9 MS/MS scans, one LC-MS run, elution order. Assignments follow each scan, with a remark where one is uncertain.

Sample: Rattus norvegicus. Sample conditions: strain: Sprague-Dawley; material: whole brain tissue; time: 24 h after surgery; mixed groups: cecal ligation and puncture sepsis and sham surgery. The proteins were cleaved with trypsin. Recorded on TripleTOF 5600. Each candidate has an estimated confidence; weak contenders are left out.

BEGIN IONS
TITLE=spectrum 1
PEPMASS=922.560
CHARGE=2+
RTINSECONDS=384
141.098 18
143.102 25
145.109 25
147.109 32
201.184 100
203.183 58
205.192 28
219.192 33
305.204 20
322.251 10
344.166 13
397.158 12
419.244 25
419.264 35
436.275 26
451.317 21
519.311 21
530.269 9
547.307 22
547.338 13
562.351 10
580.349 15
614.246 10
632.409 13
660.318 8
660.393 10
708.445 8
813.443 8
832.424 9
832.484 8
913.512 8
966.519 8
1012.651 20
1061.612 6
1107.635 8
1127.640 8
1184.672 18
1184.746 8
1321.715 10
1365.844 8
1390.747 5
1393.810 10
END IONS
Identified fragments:
451.317: y1 +K(itraq8)
1012.651: y3 +K(itraq8)E
419.264: b1 +(itraq8)-N
547.307: b2 +Q
660.393: b3 +I
1393.810: b7
562.351: y2-H2O
519.311: a2
632.409: a3
Match: (itraq8)-NQIGDK(itraq8)EK(itraq8)
Posterior probability: 35%

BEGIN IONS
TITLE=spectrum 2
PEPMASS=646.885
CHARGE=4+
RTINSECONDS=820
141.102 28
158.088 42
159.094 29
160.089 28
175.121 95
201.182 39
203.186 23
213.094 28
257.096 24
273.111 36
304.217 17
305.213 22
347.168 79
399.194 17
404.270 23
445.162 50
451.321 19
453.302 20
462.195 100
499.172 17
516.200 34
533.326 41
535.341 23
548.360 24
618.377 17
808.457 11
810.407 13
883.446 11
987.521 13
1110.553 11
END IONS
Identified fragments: none
Match: not identified

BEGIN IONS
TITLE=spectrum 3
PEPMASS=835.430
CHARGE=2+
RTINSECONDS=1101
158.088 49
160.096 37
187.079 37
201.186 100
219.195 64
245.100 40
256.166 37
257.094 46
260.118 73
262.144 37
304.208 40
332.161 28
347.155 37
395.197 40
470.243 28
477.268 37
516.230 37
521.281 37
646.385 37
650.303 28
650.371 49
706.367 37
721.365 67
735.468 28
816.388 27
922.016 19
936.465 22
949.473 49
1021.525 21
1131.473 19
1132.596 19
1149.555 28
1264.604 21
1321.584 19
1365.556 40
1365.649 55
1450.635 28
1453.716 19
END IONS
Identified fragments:
721.365: y6
1149.555: y10
1264.604: y11 +D
521.281: b2 +(itraq8)-TD
949.473: b6
332.161: y3-NH3
Match: (itraq8)-TDEIGEIC(cam)VSSR
Posterior probability: 55%

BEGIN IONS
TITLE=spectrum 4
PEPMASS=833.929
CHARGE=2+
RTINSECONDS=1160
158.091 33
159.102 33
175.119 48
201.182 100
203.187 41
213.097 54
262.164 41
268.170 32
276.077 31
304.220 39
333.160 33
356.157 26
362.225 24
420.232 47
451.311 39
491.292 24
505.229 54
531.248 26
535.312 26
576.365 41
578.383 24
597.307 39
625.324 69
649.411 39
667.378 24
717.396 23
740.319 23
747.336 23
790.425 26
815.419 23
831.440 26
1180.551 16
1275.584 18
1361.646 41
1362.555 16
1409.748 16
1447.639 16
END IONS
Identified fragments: none
Match: unknown

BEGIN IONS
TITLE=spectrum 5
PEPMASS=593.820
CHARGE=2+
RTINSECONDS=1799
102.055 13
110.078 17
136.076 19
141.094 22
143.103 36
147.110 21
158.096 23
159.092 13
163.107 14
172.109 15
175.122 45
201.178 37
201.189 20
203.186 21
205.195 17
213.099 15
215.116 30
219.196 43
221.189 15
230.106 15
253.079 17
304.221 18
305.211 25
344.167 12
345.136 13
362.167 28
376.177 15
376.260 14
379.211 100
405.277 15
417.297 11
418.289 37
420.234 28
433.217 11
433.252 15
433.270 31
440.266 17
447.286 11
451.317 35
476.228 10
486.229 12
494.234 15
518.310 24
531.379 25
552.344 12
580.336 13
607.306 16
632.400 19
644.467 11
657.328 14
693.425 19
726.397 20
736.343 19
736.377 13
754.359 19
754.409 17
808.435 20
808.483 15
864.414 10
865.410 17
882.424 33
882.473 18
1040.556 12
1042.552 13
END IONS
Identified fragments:
175.122: y1 +R
379.211: y3 +FG
494.234: y4 +D
433.270: b1 +(itraq8)-Q
580.336: b2 +F
693.425: b3 +L
808.435: b4 +D
215.116: y2-NH3
476.228: y4-H2O
736.377: y6-H2O
405.277: a1
552.344: a2
305.211: intact tag
Match: (itraq8)-QFLDFGR
Posterior probability: 55%

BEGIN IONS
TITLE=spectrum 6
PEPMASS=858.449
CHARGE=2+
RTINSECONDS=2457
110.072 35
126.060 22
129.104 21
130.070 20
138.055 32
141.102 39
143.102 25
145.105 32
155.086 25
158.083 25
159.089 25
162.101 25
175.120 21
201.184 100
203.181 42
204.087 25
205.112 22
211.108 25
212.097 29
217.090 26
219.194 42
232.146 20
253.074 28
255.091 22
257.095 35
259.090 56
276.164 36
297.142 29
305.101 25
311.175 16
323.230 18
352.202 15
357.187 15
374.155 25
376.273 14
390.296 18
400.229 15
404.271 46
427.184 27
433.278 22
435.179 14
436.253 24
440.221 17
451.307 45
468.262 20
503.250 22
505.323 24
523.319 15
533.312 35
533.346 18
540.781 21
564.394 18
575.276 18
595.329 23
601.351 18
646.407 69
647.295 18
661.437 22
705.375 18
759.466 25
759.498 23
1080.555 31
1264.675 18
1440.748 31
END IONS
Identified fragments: none
Match: none found

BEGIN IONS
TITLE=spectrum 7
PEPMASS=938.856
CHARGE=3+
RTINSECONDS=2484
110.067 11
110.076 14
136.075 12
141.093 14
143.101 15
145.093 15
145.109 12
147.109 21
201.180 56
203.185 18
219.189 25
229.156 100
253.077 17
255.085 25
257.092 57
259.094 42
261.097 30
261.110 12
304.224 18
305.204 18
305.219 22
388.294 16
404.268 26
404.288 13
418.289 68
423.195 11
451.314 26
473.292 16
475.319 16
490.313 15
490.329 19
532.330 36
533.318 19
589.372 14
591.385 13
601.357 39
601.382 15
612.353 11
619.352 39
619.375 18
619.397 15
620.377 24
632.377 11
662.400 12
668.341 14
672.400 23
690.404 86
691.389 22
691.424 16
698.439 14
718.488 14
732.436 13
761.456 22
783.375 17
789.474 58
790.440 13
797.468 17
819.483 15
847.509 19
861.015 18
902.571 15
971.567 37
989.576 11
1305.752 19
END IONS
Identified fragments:
732.436: y10²⁺
418.289: b1 +(itraq8)-I
532.330: b2 +N
589.372: b3 +G
690.404: b4 +T
789.474: b5 +V
672.400: b4-H2O
Match: (itraq8)-INGTVTENMSLTDAK(itraq8)TLIER
Posterior probability: 60%

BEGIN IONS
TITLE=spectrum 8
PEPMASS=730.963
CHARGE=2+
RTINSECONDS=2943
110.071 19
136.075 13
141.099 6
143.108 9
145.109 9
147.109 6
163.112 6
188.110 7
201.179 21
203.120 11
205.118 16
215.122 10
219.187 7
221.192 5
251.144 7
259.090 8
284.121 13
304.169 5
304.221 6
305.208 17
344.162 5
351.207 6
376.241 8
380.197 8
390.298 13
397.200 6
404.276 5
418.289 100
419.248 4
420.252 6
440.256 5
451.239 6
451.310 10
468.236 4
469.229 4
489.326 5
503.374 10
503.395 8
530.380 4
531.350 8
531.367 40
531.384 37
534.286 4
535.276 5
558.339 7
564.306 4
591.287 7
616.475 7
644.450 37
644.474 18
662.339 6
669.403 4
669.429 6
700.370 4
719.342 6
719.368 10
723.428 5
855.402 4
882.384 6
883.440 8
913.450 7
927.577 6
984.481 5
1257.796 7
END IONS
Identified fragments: none
Match: unidentified

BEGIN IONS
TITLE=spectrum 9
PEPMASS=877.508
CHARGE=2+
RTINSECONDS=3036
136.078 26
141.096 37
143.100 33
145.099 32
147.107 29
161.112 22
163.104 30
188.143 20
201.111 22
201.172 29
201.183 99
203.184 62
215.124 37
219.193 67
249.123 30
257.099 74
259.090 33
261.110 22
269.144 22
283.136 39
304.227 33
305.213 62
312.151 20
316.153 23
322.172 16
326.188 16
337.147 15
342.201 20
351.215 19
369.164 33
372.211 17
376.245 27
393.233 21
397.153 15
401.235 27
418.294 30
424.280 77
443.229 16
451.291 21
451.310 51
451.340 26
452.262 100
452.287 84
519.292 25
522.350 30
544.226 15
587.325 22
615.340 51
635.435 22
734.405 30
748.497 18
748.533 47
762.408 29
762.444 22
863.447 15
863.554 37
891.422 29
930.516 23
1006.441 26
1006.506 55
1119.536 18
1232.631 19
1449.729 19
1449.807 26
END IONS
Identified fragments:
451.310: y1 +K(itraq8)
522.350: y2 +A
635.435: y3 +L
748.533: y4 +L
452.287: b1 +(itraq8)-F
1006.441: b5
1119.536: b6 +L
1232.631: b7 +L
424.280: a1
305.213: intact tag
Match: (itraq8)-FC(cam)C(cam)SFLLAK(itraq8)
Posterior probability: 45%